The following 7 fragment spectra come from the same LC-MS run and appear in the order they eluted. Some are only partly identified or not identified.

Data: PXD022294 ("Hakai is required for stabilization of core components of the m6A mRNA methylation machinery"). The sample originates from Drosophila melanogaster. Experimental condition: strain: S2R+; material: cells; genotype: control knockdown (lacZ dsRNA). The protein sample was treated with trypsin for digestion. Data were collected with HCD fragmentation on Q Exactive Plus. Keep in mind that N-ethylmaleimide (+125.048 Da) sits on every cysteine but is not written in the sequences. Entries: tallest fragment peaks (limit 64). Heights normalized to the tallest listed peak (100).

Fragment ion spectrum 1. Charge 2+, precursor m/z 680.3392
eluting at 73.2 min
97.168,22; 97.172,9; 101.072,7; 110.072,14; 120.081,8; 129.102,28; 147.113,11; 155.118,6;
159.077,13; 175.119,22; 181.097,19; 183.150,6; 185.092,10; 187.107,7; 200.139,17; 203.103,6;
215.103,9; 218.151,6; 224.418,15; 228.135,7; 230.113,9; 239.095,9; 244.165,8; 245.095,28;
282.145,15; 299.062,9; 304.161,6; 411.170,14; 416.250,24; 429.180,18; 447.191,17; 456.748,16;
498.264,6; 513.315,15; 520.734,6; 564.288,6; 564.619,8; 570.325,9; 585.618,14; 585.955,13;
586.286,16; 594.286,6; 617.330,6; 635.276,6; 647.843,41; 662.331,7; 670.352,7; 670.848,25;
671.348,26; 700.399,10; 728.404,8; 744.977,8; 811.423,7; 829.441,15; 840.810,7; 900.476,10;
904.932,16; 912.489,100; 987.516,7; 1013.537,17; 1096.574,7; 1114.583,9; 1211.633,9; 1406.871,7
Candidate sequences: {"M[Oxidation]PTTPSTNPLQR as its M+1 isotope": "99%"}
Explained intensity: 41%
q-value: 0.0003
Fragment annotation: immonium Q 101.07, y1 175.12, b2-CH4SO 181.10, b2 245.10, b3-CH4SO 282.15, b4-H2O 429.18, b4 447.19, y8^2+ 456.75, y9-H2O^2+ 498.26, y4 513.32, p-CH4SO^2+ 647.84, y6 728.40, y8 912.49, y9 1013.54, y10-H2O 1096.57, y10 1114.58, y11 1211.63

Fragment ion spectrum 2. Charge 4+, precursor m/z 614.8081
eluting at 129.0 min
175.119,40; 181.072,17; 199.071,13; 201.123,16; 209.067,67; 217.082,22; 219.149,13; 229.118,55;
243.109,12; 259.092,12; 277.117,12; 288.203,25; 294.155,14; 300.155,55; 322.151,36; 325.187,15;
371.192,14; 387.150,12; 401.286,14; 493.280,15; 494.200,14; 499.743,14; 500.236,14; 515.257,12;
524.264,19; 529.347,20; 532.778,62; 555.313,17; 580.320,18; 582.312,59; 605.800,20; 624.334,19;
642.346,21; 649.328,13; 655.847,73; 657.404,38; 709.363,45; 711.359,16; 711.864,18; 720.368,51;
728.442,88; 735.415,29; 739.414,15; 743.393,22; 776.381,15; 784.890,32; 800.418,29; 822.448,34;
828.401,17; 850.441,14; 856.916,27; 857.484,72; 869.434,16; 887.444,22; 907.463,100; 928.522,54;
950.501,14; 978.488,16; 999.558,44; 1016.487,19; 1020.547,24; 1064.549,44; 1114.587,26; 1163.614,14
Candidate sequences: {"KPLSESTGSEEFVNQIENYKR as its M+1 isotope": "99%"}
Explained intensity: 49%
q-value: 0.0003
Protein match: Rab3 GTPase-activating protein non-catalytic subunit (Rab3-GAP, Q9VKB9)
Location: 560-580
Organism: Drosophila melanogaster
Fragment annotation: y1 175.12, internal SE-H2O 199.07, internal LS 201.12, internal SE 217.08, internal NQ 243.11, internal EE 259.09, internal EF 277.12, internal QIE 371.19, b10-H2O^2+ 499.74, b10-NH3^2+ 500.24, y8-NH3^2+ 524.26, y8^2+ 532.78, b5 555.31, y4 580.32, y9^2+ 582.31, b6-H2O 624.33, b6 642.35, y10^2+ 655.85, y5 709.36, y11-H2O^2+ 711.36, y11-H2O^2+ iso1 711.86, y11^2+ 720.37, b7 743.39, y20^3+ 776.38, y12^2+ 784.89, b8 800.42, y6 822.45, y13^2+ 828.40, y14^2+ 856.92, b9-H2O 869.43, b9 887.44, y7 950.50, b10 1016.49, y8 1064.55, y9 1163.61

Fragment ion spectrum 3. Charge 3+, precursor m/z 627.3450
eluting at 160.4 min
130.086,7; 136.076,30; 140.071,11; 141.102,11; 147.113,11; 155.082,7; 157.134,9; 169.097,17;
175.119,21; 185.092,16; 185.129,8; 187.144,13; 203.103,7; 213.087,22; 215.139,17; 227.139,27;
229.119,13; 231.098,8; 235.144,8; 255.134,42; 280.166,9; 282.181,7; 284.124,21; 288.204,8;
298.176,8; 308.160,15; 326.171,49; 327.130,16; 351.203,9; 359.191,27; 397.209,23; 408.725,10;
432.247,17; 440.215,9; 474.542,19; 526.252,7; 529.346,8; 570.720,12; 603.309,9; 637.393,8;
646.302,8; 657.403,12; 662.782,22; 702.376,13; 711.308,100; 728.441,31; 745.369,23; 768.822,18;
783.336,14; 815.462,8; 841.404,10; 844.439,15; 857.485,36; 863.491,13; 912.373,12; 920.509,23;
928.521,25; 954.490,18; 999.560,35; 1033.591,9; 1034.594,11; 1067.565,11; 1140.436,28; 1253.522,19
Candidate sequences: {"VYVHM[Oxidation]VVLGPETYILK as its M+3 isotope": "85%"}
Explained intensity: 18%
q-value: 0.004
Fragment annotation: y1-NH3 130.09, immonium Y 136.08, y1 147.11, y3^2+ 187.14, a2 235.14, y7^2+ 432.25, y5 637.39, b5 646.30, b6 745.37, b7 844.44, y7 863.49, y8 920.51, y9 1033.59, y9 iso1 1034.59

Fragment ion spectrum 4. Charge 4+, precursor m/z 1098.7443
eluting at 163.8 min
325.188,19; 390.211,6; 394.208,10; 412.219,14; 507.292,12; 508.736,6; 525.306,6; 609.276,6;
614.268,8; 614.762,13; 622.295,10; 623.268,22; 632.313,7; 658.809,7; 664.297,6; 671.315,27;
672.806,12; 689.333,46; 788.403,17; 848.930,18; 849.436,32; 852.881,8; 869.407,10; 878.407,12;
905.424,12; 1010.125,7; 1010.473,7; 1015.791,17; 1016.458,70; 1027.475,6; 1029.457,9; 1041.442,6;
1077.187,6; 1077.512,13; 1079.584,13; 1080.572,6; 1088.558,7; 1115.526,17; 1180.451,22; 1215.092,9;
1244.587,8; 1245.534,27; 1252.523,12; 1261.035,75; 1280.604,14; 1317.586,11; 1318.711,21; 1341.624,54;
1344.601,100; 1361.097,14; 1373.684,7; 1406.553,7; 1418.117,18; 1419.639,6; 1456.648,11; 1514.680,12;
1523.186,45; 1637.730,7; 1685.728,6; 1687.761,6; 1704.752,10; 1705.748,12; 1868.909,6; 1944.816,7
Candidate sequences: {"ALNM[Oxidation]QNHGFSEVPLNSLPNVEHSGDNDDPEVCVGNQTNR as its M+3 isotope": "95%"}
Explained intensity: 73%
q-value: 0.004
Protein match: Nucleoporin Nup188 (Nup188, A0A0B4K859)
Location: 1590-1628
Organism: Drosophila melanogaster
Fragment annotation: internal PLN 325.19, y3 390.21, internal PLNS 412.22, y8^2+ 508.74, internal PLNSL 525.31, b11-H2O^2+ 614.27, b11-NH3^2+ 614.76, b11^2+ 623.27, y5 632.31, b12-NH3^2+ 664.30, y11^2+ 671.32, b12^2+ 672.81, y6 689.33, y7 788.40, b16-H2O^2+ 869.41, b16^2+ 878.41, y27^3+ 1015.79, y8 1016.46, b9 1029.46, y18^2+ 1041.44, y9 1115.53, y10 1244.59, b11 1245.53, y22-NH3^2+ 1252.52, y22^2+ 1261.04, b12-CH4SO 1280.60, y23^2+ 1317.59, y11 1341.62, b12 1344.60, y24^2+ 1361.10, y25^2+ 1418.12, y12 1456.65, y27-NH3^2+ 1514.68, y27^2+ 1523.19, b30^2+ 1637.73, y14 1685.73, b17 1868.91, y17 1944.82

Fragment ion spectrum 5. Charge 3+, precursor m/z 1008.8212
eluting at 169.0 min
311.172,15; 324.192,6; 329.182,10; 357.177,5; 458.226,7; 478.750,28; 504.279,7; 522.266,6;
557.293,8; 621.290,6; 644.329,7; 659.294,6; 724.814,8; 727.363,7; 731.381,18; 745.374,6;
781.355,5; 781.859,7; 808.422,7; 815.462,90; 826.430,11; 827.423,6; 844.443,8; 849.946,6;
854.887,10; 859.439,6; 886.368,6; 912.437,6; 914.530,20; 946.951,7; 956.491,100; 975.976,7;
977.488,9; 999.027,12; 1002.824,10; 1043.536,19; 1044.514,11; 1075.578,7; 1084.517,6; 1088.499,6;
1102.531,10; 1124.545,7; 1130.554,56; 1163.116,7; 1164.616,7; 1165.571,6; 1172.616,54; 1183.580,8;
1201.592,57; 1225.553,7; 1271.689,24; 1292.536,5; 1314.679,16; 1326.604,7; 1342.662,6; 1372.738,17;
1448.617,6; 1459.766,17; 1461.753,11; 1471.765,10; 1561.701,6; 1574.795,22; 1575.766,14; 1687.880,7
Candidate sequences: {"FKEESPM[Oxidation]CAQVGLFLASSPQSNQQVR as its M+2 isotope": "90%"}
Explained intensity: 40%
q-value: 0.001
Protein match: RanBP21 (Ranbp21, Q9BP41)
Location: 41-66
Organism: Drosophila melanogaster
Fragment annotation: y8^2+ 478.75, y9^2+ 522.27, b5 621.29, b12^2+ 724.81, y6 731.38, b13^2+ 781.36, b13^2+ iso1 781.86, b14^2+ 854.89, y7 859.44, b16^2+ 946.95, y8 956.49, y10 1130.55, y11-H2O 1183.58, y11 1201.59, b10 1292.54, y12 1314.68, b12 1448.62, y13 1461.75, b13 1561.70

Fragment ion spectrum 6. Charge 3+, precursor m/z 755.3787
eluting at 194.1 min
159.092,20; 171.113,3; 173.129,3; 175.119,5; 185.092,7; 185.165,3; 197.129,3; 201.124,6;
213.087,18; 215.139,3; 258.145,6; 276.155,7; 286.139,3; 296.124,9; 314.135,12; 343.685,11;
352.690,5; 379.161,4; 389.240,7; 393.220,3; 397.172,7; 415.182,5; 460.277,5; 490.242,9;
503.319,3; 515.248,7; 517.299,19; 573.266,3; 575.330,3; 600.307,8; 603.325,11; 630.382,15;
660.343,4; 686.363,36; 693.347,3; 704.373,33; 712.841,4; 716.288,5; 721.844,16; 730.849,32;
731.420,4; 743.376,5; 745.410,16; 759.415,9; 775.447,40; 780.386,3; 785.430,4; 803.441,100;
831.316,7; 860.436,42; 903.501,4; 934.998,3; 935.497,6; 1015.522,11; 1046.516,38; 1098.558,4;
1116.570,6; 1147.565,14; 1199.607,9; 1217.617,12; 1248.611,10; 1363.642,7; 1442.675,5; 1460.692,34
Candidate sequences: {"REGFITVPDTTWDDIGALEK as its M+1 isotope": "99%"}
Explained intensity: 91%
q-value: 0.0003
Protein match: Smallminded, isoform A (smid, Q9VS62)
Location: 650-669
Organism: Drosophila melanogaster
Fragment annotation: immonium W 159.09, internal IG 171.11, internal TV-CO 173.13, internal PD-CO 185.09, internal VP 197.13, internal TV 201.12, internal PD 213.09, internal IT 215.14, y2-H2O 258.15, y2 276.16, internal DIG 286.14, internal PDT-H2O 296.12, internal PDT 314.14, b6-H2O^2+ 343.69, b6^2+ 352.69, y3 389.24, b7-H2O^2+ 393.22, internal PDTT 415.18, y4 460.28, b4 490.24, y9-NH3^2+ 515.25, y5 517.30, a5 575.33, b11-H2O^2+ 600.31, b5 603.33, y6 630.38, b6-H2O 686.36, b12-H2O^2+ 693.35, b6 704.37, internal PDTTWD 716.29, y13-H2O^2+ 721.84, y13^2+ 730.85, y7 745.41, a7 775.45, y14^2+ 780.39, b7-H2O 785.43, b7 803.44, y8 860.44, b9 1015.52, y9 1046.52, b10-H2O 1098.56, b10 1116.57, y10 1147.57, b11-H2O 1199.61, b11 1217.62, y11 1248.61, y12 1363.64, y13-H2O 1442.68, y13 1460.69

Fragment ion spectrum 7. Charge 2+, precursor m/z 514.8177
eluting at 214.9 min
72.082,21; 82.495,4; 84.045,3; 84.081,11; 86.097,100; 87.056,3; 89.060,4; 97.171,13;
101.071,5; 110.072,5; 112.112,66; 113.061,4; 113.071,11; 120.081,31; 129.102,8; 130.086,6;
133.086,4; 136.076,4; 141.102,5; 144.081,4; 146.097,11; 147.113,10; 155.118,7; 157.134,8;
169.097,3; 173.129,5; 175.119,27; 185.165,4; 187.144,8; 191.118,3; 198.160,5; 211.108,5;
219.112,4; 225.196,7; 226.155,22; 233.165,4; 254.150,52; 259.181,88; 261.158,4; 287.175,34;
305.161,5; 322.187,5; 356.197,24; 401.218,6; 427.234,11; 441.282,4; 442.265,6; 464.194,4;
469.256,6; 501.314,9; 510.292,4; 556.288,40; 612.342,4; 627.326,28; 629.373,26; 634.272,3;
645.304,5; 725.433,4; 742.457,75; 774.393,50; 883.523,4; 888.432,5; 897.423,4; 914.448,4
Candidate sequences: {"[Delta:H(2)C(2)]-FLLQNIVR": "60%"}
Fragment annotation: immonium V 72.08, immonium Q-NH3 84.05, immonium L/I 86.10, immonium N 87.06, immonium Q 101.07, immonium F 120.08, a1 146.10, y1 175.12, a2 259.18, b2 287.18, y4 501.31, y5-NH3 612.34, y5 629.37, y6-NH3 725.43, y6 742.46